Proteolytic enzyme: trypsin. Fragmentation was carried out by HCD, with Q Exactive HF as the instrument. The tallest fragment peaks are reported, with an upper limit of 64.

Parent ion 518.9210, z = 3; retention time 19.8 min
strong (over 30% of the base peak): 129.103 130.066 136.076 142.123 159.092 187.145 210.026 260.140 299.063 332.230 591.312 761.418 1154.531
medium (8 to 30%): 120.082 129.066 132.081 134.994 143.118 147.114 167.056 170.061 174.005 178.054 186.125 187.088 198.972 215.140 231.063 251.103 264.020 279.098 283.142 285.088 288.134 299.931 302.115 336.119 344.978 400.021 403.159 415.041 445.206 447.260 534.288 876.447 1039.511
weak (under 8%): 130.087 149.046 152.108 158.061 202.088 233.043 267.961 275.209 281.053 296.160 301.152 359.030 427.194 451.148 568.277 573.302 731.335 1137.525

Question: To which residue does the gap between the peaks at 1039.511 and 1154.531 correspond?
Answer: The interval measures 115.020 and matches aspartate (D), residue mass 115.027.

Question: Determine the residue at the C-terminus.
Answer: Lysine (K).

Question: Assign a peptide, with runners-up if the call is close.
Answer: ITWDYDGIGSN(deam)GKK, probability 99%

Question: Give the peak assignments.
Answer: y1-H2O at 129.103 | y1-NH3 at 130.087 | imm Y at 136.076 | y1 at 147.114 | imm W at 159.092 | a2 at 187.145 | b2 at 215.140 | y2 at 275.209 | y6^2 at 296.160 | internal N(deam)GK at 301.152 | y3 at 332.230 | internal YDG at 336.119 | y4 at 447.260 | internal DYDG at 451.148 | y5 at 534.288 | y6-H2O at 573.302 | y6 at 591.312 | y8 at 761.418 | y9 at 876.447 | y10 at 1039.511 | y11 at 1154.531

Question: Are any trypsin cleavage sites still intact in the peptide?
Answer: Missed cleavages: 1; C-terminal to K13.

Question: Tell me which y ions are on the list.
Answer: y1, y2, y3, y4, y5, y6, y8, y9, y10 and y11.

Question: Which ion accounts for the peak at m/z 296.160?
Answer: m/z 296.160 is labelled y6^2, which refers to the last 6 residues (GSNGKK), charge 2+.